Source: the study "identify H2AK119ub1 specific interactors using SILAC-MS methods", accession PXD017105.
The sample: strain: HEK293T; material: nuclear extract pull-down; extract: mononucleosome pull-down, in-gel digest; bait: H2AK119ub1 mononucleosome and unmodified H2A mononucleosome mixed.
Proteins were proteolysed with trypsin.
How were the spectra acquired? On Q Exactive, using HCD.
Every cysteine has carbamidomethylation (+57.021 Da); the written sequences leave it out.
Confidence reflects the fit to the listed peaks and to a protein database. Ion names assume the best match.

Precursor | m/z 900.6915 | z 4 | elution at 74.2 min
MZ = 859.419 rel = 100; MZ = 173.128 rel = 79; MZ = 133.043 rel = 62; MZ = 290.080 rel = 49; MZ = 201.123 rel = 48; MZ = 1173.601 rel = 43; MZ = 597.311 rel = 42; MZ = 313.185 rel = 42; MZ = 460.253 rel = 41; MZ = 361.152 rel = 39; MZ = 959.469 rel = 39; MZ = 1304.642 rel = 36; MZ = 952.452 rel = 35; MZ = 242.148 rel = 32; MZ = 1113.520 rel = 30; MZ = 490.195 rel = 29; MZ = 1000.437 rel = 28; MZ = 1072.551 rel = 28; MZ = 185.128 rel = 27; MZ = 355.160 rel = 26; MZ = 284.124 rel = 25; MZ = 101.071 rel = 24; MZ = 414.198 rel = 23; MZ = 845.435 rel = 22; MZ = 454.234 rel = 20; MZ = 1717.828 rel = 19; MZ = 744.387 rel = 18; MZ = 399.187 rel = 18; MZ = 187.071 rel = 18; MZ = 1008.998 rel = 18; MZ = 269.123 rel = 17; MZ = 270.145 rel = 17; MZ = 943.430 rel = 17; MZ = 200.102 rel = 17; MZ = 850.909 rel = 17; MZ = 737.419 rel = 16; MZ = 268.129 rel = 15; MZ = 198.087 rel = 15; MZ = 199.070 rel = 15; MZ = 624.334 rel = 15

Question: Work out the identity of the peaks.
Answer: y1 +R(+10.01) = 185.128, y2 +G = 242.148, y3 +A = 313.185, y4 +F = 460.253, y5 +H = 597.311, y7 +TF = 845.435, y8 +N = 959.469, y9 +L = 1072.551, y10 +T = 1173.601, y11 +M = 1304.642, y15 = 1717.828, y15++ = 859.419, y17++ +GE = 952.452, y18++ +I = 1008.998, b2 +SL = 201.123, b3 +C = 361.152, b4 +E = 490.195, b10 = 1000.437, b11 +L = 1113.520, y15-NH3++ = 850.909, a2 = 173.128, internal GE = 187.071, internal AQ = 200.102, internal EPG = 284.124, internal CE = 290.080, internal PGEA = 355.160, internal PSTQ = 414.198, immonium Q = 101.071, immonium C(cam) = 133.043

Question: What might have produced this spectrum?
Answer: SLCEPGEAVGLLAAQSIGEPSTQMTLNTFHFAGR(+10.01)
Assignment confidence: 0.99
Runners-up: n/a

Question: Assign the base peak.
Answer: The m/z 859.419 peak is y15++, meaning the last 15 residues (PSTQMTLNTFHFAGR), charge 2+.

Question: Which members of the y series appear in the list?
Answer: y1, y2, y3, y4, y5, y7, y8, y9, y10, y11, y15, y17 and y18.

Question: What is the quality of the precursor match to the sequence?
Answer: Expected m/z 900.6929; deviation -1.5 ppm.